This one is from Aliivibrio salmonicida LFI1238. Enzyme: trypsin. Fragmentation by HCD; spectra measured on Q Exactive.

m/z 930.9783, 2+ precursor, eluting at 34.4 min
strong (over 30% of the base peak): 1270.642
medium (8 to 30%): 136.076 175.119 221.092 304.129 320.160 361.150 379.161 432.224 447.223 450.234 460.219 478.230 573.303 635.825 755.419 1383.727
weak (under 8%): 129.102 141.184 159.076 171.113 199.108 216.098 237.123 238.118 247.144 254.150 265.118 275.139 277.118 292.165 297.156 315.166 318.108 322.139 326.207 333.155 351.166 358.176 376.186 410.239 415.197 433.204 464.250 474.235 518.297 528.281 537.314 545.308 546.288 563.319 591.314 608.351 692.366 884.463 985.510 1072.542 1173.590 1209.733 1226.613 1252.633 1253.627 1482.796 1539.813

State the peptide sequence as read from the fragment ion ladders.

With a charge of 2+, the precursor at m/z 930.9783 amounts to 1859.942 Da as a neutral molecule.

y ladder as read from the C-terminus, with water plus a proton (19.018) as the base:
y1 175.119: +156.101 = R
y? 537.314: +362.195 = a gap of unknown composition
y? 608.351: +71.037 = A
y? 755.419: +147.068 = F
y? 884.463: +129.044 = E
y? 985.510: +101.047 = T
y? 1072.542: +87.032 = S
y? 1173.590: +101.048 = T
y? 1270.642: +97.052 = P
y? 1383.727: +113.085 = L/I
y? 1482.796: +99.069 = V
y? 1539.813: +57.017 = G
From the final y ion to the full peptide (MH+): 321.14 = a gap of unknown composition

The b series is read from the N-terminus and starts from a proton (1.007):
b2 159.076: +158.069 = tentatively A + S, or G + T, order unknown
b3 322.139: +163.063 = Y
b4 379.161: +57.022 = G
b5 478.230: +99.069 = V
b6 591.314: +113.084 = L/I

From these steps alone: {158.069}YGVLPTSTEFA{362.195}R. L = Leu or Ile.

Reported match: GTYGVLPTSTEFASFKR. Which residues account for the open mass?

158.069 Da is GT, whose residues add up to 158.069.
362.195 Da is SFK, whose residues add up to 362.195.
Total: 1859.942 Da calculated, 1859.942 Da from the precursor.

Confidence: 0.99
Explained peaks:
  136.08 imm. Y
  159.08 b2
  171.11 internal-PT-CO
  175.12 y1
  199.11 internal-PT
  221.09 internal-YG
  237.12 internal-TY-CO
  265.12 internal-TY
  277.12 internal-EF
  304.13 b3-H2O
  320.16 internal-YGV
  322.14 b3
  351.17 a4
  361.15 b4-H2O
  379.16 b4
  450.23 a5
  460.22 b5-H2O
  478.23 b5
  537.31 y4
  563.32 a6
  573.30 b6-H2O
  591.31 b6
  608.35 y5
  635.83 y11++
  692.37 y12++
  755.42 y6
  884.46 y7
  985.51 y8
  1072.54 y9
  1173.59 y10
  1252.63 y11-H2O
  1253.63 y11-H2O iso1
  1270.64 y11
  1383.73 y12
  1482.80 y13
  1539.81 y14